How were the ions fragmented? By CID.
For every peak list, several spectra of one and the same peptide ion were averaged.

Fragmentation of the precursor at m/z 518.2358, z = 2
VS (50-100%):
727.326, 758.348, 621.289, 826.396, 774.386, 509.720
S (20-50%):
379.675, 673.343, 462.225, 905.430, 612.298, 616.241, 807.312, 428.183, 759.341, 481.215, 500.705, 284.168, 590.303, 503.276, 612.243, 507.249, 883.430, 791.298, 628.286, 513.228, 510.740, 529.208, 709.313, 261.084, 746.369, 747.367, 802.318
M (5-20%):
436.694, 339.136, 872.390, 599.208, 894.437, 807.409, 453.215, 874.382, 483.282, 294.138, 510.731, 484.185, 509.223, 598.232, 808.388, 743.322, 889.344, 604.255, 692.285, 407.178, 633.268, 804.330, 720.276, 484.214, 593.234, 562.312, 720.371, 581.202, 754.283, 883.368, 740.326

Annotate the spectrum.
507.249 is y4 | 621.289 is y5 +N | 758.348 is y6 +H | 379.675 is y6++ | 872.390 is y7 +N | 436.694 is y7++ | 529.208 is b4 | 616.241 is b5 +S | 802.318 is b6 +W | 889.344 is b7 +S | 604.255 is y5-NH3 | 428.183 is y7-NH3++ | 261.084 is b2-NH3 | 598.232 is b5-H2O | 599.208 is b5-NH3 | 509.223 is p-H2O++ | 509.720 is p-NH3++ | 339.136 is HNS internal | 759.341 is y6 M+1

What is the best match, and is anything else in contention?
* YNHNSWSK | confident, 99%

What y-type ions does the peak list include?
y4, y5, y6 and y7.

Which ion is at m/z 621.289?
mz=621.289; ion=y5; description=the last 5 residues (NSWSK), charge 1+